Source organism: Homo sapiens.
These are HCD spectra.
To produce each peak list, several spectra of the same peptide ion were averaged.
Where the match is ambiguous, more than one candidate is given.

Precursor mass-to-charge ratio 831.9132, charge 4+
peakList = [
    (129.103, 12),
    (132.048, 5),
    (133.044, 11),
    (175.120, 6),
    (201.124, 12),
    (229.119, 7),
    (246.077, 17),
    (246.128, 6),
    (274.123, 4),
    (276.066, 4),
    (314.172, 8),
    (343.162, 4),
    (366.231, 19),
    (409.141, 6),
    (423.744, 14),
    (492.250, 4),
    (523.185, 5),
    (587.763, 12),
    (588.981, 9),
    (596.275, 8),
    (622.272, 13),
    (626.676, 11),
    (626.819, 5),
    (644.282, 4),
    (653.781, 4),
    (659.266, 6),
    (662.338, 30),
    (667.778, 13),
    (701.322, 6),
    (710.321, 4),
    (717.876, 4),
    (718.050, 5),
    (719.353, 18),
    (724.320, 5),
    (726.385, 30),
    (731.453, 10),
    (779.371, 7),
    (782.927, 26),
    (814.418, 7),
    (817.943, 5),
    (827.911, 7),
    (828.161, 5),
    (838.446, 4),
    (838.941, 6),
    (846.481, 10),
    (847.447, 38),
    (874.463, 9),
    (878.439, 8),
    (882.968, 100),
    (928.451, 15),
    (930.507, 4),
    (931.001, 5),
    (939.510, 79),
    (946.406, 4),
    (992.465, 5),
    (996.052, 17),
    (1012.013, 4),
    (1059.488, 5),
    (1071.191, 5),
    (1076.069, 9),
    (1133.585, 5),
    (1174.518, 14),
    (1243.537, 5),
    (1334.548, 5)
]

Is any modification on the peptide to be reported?
Yes (carbamidomethylation on C11).

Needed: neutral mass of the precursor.
Evaluating 4 × (m/z − 1.00728) gives 3323.624 Da.

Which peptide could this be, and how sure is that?
LDNSRDLNMDC(+57.02)IIAEIKAQYDDIVTRSR (0.99)

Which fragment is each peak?
y1: 175.12
y6: 731.45
y6^2: 366.23
y7: 846.48
y7^2: 423.74
y10^2: 626.82
y11^2: 662.34
y12^2: 726.39
y13^2: 782.93
y14^2: 847.45
y15^2: 882.97
y15^3: 588.98
y16^2: 939.51
y16^3: 626.68
y17^2: 996.05
y18^2: 1076.07
y19^2: 1133.59
y27^3: 1071.19
b2: 229.12
b3: 343.16
b6: 701.32
b8: 928.45
b9: 1059.49
b10: 1174.52
b10^2: 587.76
b11: 1334.55
b11^2: 667.78
b12^2: 724.32
y12-NH3^2: 717.88
y14-H2O^2: 838.45
y14-NH3^2: 838.94
y16-H2O^2: 930.51
y16-NH3^2: 931.00
b11-NH3^2: 659.27
a2: 201.12
internal C(+57.02)I-CO: 246.13
internal C(+57.02)I: 274.12
internal DC(+57.02): 276.07
internal IAE: 314.17
immonium C(cam): 133.04